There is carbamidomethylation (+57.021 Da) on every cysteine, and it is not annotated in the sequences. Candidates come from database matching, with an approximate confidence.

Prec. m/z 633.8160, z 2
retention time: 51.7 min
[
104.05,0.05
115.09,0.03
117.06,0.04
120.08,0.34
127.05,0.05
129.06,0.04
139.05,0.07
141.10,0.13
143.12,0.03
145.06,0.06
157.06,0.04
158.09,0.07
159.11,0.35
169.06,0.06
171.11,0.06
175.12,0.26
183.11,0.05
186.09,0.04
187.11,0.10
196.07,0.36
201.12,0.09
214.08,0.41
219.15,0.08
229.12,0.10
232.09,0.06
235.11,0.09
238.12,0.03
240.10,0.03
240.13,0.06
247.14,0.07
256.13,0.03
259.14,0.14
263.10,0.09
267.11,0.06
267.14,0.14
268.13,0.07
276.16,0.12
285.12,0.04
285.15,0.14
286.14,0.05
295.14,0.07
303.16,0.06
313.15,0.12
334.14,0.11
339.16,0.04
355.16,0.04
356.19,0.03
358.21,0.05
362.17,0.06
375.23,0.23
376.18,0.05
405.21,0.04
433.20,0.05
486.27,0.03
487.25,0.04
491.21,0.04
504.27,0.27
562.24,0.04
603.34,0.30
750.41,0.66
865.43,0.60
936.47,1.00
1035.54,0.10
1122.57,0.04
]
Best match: GSSVADFVEVTR, confident
Modifications: none
Chemical formula: C54H87N15O20
Monoisotopic mass: 1265.6252 Da
Error: -6.1 ppm
Explained intensity: 79%
Cleavages seen: 10 of 11
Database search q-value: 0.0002
Source protein: Large ribosomal subunit protein uL2 (rplB, Q9L0D7)
Residues: 15-26
Protein's organism: Streptomyces coelicolor
Precursor neutral mass: 1265.617 Da
Residues whose order the peaks leave open: G1-S2
Peak annotations: 117.06 = a2, 120.08 = imm. F, 127.05 = b2-18, 143.12 = VA-28 internal, 145.06 = b2, 158.09 = y1-17, 159.11 = SV-28 internal, 171.11 = VA internal, 175.12 = y1, 183.11 = VT-18 internal, 187.11 = SV internal, 201.12 = VT internal, 214.08 = b3-18, 219.15 = FV-28 internal, 229.12 = VE internal, 232.09 = b3, 235.11 = DF-28 internal, 247.14 = FV internal, 259.14 = y2-17, 263.10 = DF internal, 276.16 = y2, 286.14 = VAD internal, 313.15 = b4-18, 334.14 = ADF internal, 358.21 = y3-17, 362.17 = DFV internal, 375.23 = y3, 376.18 = FVE internal, 433.20 = VADF internal, 486.27 = y4-18, 487.25 = y4-17, 491.21 = DFVE internal, 504.27 = y4, 603.34 = y5, 750.41 = y6, 865.43 = y7, 936.47 = y8, 1035.54 = y9, 1122.57 = y10

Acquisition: The sample analysed here came from Streptomyces coelicolor A3(2). Sample details: strain: A3(2); material: 70S ribosome fraction; genotype: wild type; treatment: untreated. The digestion used trypsin. How were the spectra acquired? On Q Exactive, using HCD.